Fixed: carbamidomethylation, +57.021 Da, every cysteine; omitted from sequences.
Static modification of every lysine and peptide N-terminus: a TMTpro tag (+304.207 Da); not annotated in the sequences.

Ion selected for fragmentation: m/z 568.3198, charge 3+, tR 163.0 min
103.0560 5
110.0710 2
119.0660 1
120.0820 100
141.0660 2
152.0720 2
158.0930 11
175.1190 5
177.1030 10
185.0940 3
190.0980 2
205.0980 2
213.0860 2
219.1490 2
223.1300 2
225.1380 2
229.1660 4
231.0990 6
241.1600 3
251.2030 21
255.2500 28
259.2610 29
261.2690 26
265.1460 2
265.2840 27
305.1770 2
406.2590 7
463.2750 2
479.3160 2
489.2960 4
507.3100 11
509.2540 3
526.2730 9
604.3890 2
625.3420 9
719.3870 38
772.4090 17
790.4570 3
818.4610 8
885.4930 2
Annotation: 175.1190 -> y1+, 526.2730 -> y4+, 625.3420 -> y5+, 772.4090 -> y6+, 885.4930 -> y7+, 406.2590 -> b1+, 507.3100 -> b2+, 719.3870 -> b4+, 818.4610 -> b5+, 158.0930 -> y1-NH3+, 509.2540 -> y4-NH3+, 489.2960 -> b2-H2O+, 479.3160 -> a2+, 790.4570 -> a5+, 177.1030 -> int(FG-CO), 205.0980 -> int(FG), 213.0860 -> int(PD), 120.0820 -> imm F
Match: TTPDVIFVFGFR
Assignment confidence: 0.99
Mods: only the fixed ones
Monoisotopic mass: 1701.9415 Da
Mass error: -2.3 ppm
Cleavages seen: 8 of 11
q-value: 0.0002

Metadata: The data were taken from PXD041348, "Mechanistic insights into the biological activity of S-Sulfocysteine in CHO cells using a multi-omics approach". Source species: Cricetulus griseus. Experimental condition: run type: fraction series; strain: CHO-K1 GS; material: cells; extract: tryptic peptides, high pH reversed-phase fraction; fraction: fraction 4. Enzyme: trypsin. Instrument for these spectra: timsTOF Pro.